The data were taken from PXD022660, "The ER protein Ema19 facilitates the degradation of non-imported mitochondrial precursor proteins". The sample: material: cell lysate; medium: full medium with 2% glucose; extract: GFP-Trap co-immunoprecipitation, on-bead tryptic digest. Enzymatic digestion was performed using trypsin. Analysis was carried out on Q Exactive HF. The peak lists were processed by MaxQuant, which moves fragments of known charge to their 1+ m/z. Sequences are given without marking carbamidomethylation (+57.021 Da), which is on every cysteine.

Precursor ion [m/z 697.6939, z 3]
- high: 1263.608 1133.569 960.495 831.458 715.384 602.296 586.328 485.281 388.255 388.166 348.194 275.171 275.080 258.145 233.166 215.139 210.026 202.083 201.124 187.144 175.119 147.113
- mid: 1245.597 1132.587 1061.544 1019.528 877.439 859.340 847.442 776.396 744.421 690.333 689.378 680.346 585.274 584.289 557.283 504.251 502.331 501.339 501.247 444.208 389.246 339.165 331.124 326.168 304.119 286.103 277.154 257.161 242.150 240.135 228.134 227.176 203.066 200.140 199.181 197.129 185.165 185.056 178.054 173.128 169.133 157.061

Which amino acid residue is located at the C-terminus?
Lysine, i.e. K.

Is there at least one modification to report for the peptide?
The answer is no.

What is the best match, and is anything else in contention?
TICNLLISDTESNELIQK
ID confidence: 99%
Runners-up: -

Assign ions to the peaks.
831.458 y7+
187.144 a2+
258.145 y2-NH3+
388.166 int. ICN
147.113 y1+
602.296 b5+
202.083 int. SN
715.384 b6+
275.080 int. CN
388.255 y3+
960.495 y8+
275.171 y2+
1263.608 y11+
215.139 b2+
201.124 int. IS
584.289 b5-H2O+
228.134 int. NL
585.274 b5-NH3+
173.128 int. IS-CO
501.339 y4+
501.247 int. ICNL
257.161 y2-H2O+
197.129 b2-H2O+
1245.597 y11-H2O+
1061.544 y9+
199.181 int. LL-CO
203.066 int. SD
444.208 int. SNEL
227.176 int. LL
242.150 int. IQ
200.140 int. NL-CO
185.056 int. SD-H2O
744.421 y6+
331.124 int. ESN

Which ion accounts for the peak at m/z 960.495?
m/z 960.495 is due to y8+, that is, the last 8 residues (ESNELIQK), charge 1+.

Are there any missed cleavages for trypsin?
It has none.

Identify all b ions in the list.
b2, b5 and b6.